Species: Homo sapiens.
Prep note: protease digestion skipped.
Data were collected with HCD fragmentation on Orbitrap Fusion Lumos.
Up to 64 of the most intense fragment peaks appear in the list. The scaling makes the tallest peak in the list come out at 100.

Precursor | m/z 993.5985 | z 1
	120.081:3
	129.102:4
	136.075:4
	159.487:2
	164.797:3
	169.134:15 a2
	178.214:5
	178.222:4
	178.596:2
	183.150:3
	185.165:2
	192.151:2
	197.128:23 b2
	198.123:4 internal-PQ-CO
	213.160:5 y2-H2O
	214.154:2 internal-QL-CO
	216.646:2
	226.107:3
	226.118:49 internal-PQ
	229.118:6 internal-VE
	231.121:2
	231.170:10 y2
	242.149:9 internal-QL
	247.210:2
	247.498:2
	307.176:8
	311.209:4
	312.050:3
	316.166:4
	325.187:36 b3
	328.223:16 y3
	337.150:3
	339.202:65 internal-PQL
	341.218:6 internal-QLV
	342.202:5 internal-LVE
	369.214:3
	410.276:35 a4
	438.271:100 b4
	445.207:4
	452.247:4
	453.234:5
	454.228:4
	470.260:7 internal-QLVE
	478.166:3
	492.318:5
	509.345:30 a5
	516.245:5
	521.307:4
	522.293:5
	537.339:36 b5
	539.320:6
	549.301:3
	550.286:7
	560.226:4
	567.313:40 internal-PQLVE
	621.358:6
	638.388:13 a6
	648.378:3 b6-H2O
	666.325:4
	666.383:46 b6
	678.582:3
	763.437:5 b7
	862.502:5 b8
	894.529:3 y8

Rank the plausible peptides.
  VPQLVEPVL | 99%